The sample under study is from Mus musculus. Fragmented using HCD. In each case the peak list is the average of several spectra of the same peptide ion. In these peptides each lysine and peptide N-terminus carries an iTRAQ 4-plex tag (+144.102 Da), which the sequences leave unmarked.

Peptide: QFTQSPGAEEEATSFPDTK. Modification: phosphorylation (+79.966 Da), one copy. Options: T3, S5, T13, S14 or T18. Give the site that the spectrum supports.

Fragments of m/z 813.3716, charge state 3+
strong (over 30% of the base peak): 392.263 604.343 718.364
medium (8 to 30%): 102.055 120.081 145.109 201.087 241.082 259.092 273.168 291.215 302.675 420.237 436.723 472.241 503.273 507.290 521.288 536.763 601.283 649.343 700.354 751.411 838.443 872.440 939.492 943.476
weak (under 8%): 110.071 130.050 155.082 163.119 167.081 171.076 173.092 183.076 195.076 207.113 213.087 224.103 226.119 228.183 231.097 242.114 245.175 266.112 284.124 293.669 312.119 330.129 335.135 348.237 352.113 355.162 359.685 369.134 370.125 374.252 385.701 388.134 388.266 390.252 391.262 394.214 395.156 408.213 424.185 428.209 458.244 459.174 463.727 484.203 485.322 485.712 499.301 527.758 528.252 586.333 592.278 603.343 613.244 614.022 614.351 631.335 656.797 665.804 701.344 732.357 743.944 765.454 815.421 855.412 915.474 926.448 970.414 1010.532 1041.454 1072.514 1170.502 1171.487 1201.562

Agreement with b3 at 521.288 and b4 at 649.343 is found for S5 but not for T3. For y7 at 939.492, y8 at 1010.532 and b8 at 1041.454, S5 gives a match and placement on T13 gives none. Evidence: y6 at 838.443, y7 at 939.492 and y8 at 1010.532. Fits S5. Does not fit S14. With the modification at S5, the peptide reads QFTQS(ph)PGAEEEATSFPDTK.

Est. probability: 99%
Fragment annotation:
102.055 → imm(E)
120.081 → imm(F)
145.109 → intact tag
155.082 → internal PG
173.092 → internal AT
183.076 → internal AE-H2O
201.087 → internal AE
213.087 → internal PD
226.119 → internal PGA
231.097 → internal EE-CO
241.082 → internal EE-H2O
245.175 → a1
259.092 → internal EE
273.168 → b1
291.215 → y1
293.669 → y4-H2O(2+)
302.675 → y4(2+)
312.119 → internal AEE-H2O
330.129 → internal AEE
355.162 → internal PGAE
370.125 → internal EEE-H2O
374.252 → y2-H2O
388.134 → internal EEE
392.263 → y2
420.237 → b2
459.174 → internal AEEE
484.203 → internal PGAEE
503.273 → b3-H2O
507.290 → y3
521.288 → b3
586.333 → y4-H2O
604.343 → y4
613.244 → internal PGAEEE
631.335 → b4-H2O
649.343 → b4
718.364 → b5-H3PO4
751.411 → y5
815.421 → b6-H3PO4
838.443 → y6
872.440 → b7-H3PO4
939.492 → y7
943.476 → b8-H3PO4
970.414 → b7
1010.532 → y8
1041.454 → b8
1072.514 → b9-H3PO4
1170.502 → b9
1171.487 → b9+i
1201.562 → b10-H3PO4